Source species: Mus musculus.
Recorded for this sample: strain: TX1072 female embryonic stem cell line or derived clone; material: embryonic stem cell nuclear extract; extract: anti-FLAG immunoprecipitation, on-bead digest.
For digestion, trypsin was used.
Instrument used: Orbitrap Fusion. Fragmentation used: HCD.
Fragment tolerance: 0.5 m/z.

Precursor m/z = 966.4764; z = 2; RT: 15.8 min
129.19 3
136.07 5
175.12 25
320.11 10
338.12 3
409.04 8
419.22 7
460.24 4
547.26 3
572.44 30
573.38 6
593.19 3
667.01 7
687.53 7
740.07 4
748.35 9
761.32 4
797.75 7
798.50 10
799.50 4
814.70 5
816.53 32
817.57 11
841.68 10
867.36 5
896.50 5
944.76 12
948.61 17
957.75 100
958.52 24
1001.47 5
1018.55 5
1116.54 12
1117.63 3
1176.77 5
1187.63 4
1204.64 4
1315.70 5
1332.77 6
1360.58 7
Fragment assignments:
| m/z | ion |
|---|---|
| 175.12 | y1 |
| 572.44 | y4 |
| 687.53 | y5 |
| 816.53 | y6 |
| 1018.55 | y8 |
| 1204.64 | y10 |
| 1332.77 | y12 |
| 667.01 | y12^2+ |
| 748.35 | y13^2+ |
| 841.68 | y15^2+ |
| 338.12 | b3 |
| 1001.47 | b10 |
| 1116.54 | b11 |
| 1360.58 | b13 |
| 1187.63 | y10-17 |
| 1315.70 | y12-17 |
| 320.11 | b3-18 |
| 419.22 | b4-18 |
| 896.50 | b9-18 |
| 957.75 | precursor-18^2+ |
| 573.38 | y4 isotope |
| 817.57 | y6 isotope |
Possible peptides:
  YSSVYGASVSDEDLKRR - 99%
PTMs: none
Chemical formula: C82H130N24O30
Calculated monoisotopic mass: 1930.9385 Da
Error: -0.1 ppm
Share of listed intensity explained: 71%
Backbone bonds with an ion: 11 of 16
Residues whose order the peaks leave open: Y1-S2, G6-A7, S8-V9, L14-R16